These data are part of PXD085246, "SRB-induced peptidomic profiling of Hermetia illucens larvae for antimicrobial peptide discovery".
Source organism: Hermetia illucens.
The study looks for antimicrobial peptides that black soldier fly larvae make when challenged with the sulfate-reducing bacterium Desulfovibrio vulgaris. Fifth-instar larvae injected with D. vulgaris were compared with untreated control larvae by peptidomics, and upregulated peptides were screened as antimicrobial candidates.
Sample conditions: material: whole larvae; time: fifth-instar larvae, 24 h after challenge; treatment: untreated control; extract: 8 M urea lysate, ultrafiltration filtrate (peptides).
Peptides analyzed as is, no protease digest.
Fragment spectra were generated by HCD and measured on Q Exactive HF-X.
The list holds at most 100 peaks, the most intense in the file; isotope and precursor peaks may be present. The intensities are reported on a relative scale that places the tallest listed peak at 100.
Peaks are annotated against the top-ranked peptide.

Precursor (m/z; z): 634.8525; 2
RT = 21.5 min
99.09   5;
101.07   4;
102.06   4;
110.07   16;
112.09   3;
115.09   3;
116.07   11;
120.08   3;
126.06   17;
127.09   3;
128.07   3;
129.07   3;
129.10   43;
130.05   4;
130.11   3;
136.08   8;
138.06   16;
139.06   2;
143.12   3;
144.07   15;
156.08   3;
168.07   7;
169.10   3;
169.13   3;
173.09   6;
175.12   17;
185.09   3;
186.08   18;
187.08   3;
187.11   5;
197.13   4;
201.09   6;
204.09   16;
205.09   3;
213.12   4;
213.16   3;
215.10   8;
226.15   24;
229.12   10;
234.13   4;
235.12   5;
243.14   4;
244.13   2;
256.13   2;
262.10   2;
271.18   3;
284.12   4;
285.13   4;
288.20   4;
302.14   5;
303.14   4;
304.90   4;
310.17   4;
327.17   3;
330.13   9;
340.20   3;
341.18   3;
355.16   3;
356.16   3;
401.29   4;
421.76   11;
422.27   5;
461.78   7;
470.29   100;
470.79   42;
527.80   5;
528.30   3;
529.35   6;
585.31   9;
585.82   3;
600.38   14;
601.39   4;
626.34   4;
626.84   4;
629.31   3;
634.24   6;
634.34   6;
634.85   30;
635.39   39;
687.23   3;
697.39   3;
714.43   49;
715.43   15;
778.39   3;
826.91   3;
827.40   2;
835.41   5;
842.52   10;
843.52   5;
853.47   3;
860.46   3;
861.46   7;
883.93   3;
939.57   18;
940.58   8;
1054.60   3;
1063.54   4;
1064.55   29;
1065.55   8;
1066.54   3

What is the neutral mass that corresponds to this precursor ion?
Applying (m/z − 1.00728) × 2 yields 1267.690 Da.

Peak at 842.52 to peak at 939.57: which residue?
Observed difference: 97.05. Matching residue: proline (P). Residue mass: 97.05.

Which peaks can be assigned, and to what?
175.12 = y1, 288.20 = y2, 401.29 = y3, 529.35 = y4, 600.38 = y5, 714.43 = y6, 842.52 = y7, 421.76 = y7^2, 939.57 = y8, 470.29 = y8^2, 1054.60 = y9, 527.80 = y9^2, 585.31 = y10^2, 215.10 = b2, 330.13 = b3, 271.18 = y2-NH3, 697.39 = y6-NH3, 461.78 = y8-NH3^2, 187.11 = a2, 302.14 = a3, 626.34 = p-NH3^2, 634.85 = p^2, 226.15 = int(PK), 340.20 = int(PKN), 341.18 = int(DPK), 101.07 = Imm-Q, 112.09 = Imm-R-NH3, 422.27 = y7^2+i, 470.79 = y8^2+i, 528.30 = y9^2+i, 601.39 = y5+i, 715.43 = y6+i, 843.52 = y7+i, 940.58 = y8+i

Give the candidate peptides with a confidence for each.
VDDPKNAQILR (near certain)

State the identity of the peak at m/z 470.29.
It is y8^2 at m/z 470.29: the last 8 residues (PKNAQILR), charge 2+.

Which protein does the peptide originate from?
Uncharacterized protein (HERILL_LOCUS6159, A0A7R8UM20), residues 19 to 29.